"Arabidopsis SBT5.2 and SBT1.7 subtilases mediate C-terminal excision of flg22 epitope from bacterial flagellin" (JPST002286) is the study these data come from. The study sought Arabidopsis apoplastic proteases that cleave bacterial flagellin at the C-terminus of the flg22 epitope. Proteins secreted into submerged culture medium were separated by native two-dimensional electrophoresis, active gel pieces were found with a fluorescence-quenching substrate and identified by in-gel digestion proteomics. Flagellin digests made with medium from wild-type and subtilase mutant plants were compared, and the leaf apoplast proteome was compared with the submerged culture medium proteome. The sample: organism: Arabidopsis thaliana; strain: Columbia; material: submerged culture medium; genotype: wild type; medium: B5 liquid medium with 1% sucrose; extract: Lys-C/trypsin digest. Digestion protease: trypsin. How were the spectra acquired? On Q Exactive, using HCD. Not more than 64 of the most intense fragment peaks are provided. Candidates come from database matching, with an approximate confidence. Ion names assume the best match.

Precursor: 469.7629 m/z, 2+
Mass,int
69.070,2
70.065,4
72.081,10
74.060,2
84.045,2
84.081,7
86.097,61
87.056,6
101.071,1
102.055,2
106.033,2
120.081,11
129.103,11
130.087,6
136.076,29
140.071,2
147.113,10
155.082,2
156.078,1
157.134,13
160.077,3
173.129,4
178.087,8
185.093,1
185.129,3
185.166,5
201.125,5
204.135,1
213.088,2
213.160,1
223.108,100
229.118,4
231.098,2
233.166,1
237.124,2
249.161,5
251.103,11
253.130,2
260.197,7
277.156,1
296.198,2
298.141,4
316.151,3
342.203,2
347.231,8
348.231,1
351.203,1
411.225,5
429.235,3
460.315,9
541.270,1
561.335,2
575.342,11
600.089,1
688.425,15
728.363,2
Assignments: y1 +K = 147.113; y2 +L = 260.197; y3 +S = 347.231; y4 +L = 460.315; y5 +D = 575.342; y6 +I = 688.425; b2 +SY = 251.103; y1-H2O = 129.103; y1-NH3 = 130.087; a2 = 223.108; int(LS-CO) = 173.129; int(LS) = 201.125; int(ID) = 229.118; int(YI-CO) = 249.161; int(YI) = 277.156; int(DLS-H2O) = 298.141; int(DLS) = 316.151; int(IDL) = 342.203; int(IDLS) = 429.235; imm(K-NH3) = 84.081; imm(L/I) = 86.097; imm(Y) = 136.076
Best match: SYIDLSLK
Conf.: 99%
Calculated monoisotopic mass: 937.5120 Da; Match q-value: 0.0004; Observed mass: 937.511 Da